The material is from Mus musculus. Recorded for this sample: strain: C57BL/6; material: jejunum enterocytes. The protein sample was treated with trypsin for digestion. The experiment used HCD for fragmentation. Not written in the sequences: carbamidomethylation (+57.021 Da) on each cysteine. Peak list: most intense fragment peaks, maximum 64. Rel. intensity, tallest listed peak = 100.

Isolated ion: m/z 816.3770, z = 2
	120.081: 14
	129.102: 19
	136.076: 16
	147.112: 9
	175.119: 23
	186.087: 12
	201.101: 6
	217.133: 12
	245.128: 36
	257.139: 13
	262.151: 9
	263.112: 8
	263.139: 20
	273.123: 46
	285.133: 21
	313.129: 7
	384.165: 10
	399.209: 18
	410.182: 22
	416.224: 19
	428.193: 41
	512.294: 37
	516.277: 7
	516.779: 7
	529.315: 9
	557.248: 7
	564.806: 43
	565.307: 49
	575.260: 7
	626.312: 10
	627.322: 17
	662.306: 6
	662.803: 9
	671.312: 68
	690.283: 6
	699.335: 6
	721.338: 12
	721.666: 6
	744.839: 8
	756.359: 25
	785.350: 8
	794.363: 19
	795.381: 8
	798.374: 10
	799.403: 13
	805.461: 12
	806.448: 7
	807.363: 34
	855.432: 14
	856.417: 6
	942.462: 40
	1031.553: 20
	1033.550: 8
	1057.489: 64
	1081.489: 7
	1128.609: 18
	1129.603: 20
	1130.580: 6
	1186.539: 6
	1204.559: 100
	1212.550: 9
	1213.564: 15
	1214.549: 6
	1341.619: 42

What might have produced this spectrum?
[Acetyl]-TFHFDSVEDIHSR (prob. 0.90)

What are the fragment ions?
- imm F, 120.081
- y1, 175.119
- internal FH-CO, 257.139
- y2, 262.151
- a2, 263.139
- b2-H2O, 273.123
- internal FH, 285.133
- y3, 399.209
- b3-H2O, 410.182
- b3, 428.193
- y4, 512.294
- b4-H2O, 557.248
- b4, 575.260
- y5, 627.322
- y11-H2O 2+, 662.306
- y11-NH3 2+, 662.803
- y11 2+, 671.312
- b5, 690.283
- y12 2+, 744.839
- y6, 756.359
- precursor-H2O 2+, 807.363
- y7, 855.432
- y8, 942.462
- y9, 1057.489
- y10-H2O, 1186.539
- y10, 1204.559
- y11, 1341.619

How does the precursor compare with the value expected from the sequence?
Error +1.1 ppm vs. calculated m/z 816.3761.

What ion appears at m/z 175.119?
m/z 175.119: y1, the last residue (R), charge 1+.

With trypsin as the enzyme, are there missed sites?
Zero.